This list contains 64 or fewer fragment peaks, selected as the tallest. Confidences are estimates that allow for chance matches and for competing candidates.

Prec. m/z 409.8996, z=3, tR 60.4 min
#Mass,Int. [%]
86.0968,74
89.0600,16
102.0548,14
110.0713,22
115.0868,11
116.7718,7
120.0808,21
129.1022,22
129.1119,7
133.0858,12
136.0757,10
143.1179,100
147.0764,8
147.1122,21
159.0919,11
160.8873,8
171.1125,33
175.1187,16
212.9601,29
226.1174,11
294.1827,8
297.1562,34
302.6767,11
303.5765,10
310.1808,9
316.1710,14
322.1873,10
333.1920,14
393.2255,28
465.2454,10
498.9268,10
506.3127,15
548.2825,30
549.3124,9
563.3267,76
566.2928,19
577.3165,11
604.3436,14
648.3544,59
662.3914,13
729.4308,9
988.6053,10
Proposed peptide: PQAPATVGLAFR
How sure: near certain, 99%
Chemical formula: C56H90N16O15
Calculated monoisotopic mass: 1226.6772 Da
Mass error: -0.2 ppm
Explained intensity: 57%
Backbone bonds with an ion: 9 of 11
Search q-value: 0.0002
Precursor neutral mass: 1226.677 Da
Residues whose order the peaks leave open: P1-Q2, P4-A5
Peak labels:
y1 +R: 175.12
y2 +F: 322.19
y3 +A: 393.23
y4 +L: 506.31
y5 +G: 563.33
y6 +V: 662.39
b2 +PQ: 226.12
b3 +A: 297.16
b5 +PA: 465.25
b6 +T: 566.29
b6-H2O: 548.28
int(GL-CO): 143.12
int(GL): 171.11
immonium L/I: 86.10
immonium F: 120.08
immonium R: 129.11

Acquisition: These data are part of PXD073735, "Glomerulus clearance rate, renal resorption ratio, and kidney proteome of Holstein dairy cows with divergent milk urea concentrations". Biological source: Bos taurus. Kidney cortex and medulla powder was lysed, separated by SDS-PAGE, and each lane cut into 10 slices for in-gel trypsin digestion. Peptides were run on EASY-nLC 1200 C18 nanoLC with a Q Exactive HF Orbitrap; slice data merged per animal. Recorded for this sample: strain: German Holstein; material: kidney cortex and medulla; medium: total mixed ration, 15% crude protein. The proteins had been digested by trypsin. Measurements were performed with Q Exactive HF as the instrument.